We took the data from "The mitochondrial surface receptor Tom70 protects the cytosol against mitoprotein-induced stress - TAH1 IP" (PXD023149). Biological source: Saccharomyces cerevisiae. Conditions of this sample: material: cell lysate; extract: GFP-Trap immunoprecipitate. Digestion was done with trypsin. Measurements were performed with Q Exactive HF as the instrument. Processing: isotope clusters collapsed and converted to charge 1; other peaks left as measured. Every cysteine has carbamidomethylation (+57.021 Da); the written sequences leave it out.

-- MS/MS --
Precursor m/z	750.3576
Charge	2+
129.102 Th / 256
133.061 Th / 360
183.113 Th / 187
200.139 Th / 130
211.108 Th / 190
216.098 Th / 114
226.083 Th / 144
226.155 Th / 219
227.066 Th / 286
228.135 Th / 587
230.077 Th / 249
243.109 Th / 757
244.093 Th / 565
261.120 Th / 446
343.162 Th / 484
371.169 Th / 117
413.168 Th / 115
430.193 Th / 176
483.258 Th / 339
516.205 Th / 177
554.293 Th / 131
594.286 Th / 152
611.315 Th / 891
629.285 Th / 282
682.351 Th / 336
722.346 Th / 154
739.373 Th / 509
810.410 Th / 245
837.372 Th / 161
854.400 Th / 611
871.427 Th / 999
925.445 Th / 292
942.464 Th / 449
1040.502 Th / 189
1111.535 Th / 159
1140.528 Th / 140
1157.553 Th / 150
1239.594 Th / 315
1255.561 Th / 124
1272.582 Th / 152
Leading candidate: LNDSQAPKADAQQN (very strong)
Elemental formula: C60H98N20O25
Share of listed intensity explained: 78%
Bond coverage: 9 of 13
Taxon: Staphylococcus aureus
Neutral mass: 1498.701 Da
Cleavage: one end was not made by the enzyme
Identified fragments:
y1 133.061
a2 200.139
b2-17 211.108
int SQ 216.098
int PK 226.155
b2 228.135
int ND 230.077
y2-18 243.109
y2-17 244.093
y2 261.120
b3 343.162
y3-18 371.169
b4-17 413.168
b4 430.193
int PKADA 483.258
int PKADAQ 611.315
b6 629.285
y8-17 854.400
y8 871.427
y9-17 925.445
y9 942.464
b10 1040.502
b11 1111.535
y11-17 1140.528
y11 1157.553
b12 1239.594
y12-17 1255.561
y12 1272.582